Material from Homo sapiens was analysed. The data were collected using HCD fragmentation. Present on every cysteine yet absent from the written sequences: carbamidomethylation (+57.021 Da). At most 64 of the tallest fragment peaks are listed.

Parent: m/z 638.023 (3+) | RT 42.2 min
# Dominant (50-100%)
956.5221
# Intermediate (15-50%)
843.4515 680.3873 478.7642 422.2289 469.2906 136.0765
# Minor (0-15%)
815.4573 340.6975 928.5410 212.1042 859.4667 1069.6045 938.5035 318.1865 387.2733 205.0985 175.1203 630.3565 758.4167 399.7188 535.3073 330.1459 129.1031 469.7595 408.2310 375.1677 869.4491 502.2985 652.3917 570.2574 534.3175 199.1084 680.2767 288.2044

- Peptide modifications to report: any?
  No, none to report.

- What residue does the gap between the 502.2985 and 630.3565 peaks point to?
  The gap amounts to 128.0580; the matching residue is glutamine (Q) at residue mass 128.0586.

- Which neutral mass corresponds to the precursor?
  The value is 1911.047 Da, the product of (m/z − 1.00728) and 3.

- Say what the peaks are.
  136.0765 [immonium Y] | 175.1203 [y1] | 199.1084 [int. PT] | 212.1042 [int. PN] | 288.2044 [y2] | 340.6975 [b6(2+)] | 375.1677 [int. PNY] | 387.2733 [y3] | 422.2289 [b7(2+)] | 469.2906 [b4] | 502.2985 [y4] | 535.3073 [y9(2+)] | 570.2574 [int. PTQQD] | 630.3565 [y5] | 652.3917 [a6] | 680.3873 [b6] | 758.4167 [y6] | 815.4573 [a7] | 843.4515 [b7] | 859.4667 [y7] | 956.5221 [precursor(2+)] | 1069.6045 [y9]

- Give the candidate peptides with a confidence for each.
  1) RIAQPNYIPTQQDVLR 0.99

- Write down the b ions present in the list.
  b4, b6 and b7.

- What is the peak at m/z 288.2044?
  Ion: y2. m/z: 288.2044. Corresponds to the last 2 residues (LR), charge 1+.

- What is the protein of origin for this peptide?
  Guanine nucleotide-binding protein G(i) subunit alpha-1 (GNAI1, P63096), residues 161 to 176.

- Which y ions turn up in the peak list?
  y1, y2, y3, y4, y5, y6, y7 and y9.